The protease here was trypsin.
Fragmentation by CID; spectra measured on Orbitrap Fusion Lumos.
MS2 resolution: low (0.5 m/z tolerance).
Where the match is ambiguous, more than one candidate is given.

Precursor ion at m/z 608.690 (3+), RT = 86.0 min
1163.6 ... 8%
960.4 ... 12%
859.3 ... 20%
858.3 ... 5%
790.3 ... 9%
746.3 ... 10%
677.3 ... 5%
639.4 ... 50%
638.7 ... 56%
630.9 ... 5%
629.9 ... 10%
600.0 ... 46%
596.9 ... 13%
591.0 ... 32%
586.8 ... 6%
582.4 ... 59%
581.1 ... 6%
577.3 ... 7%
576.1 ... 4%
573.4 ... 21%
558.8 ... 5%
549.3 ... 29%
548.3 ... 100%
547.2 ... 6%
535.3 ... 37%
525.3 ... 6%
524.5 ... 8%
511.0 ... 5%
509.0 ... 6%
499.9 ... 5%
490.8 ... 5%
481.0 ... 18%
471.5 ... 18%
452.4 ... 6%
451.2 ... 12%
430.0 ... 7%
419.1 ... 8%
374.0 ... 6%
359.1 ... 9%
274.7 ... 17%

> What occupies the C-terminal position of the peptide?
Lysine (K)

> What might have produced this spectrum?
(+304.21)-IQMINGSDLPK(+304.21) (99%)

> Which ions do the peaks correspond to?
mz,ion
274.7,y2++
451.2,y1
481.0,b6++
524.5,b7++
548.3,y2
549.3,y2 isotope
573.4,b8-H2O++
582.4,b8++
629.9,b9-H2O++
638.7,b9++
677.3,b3
790.3,b4
1163.6,b8

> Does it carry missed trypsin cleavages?
No site was missed.

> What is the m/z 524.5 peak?
m/z 524.5: b7++, the first 7 residues (IQMINGS), charge 2+.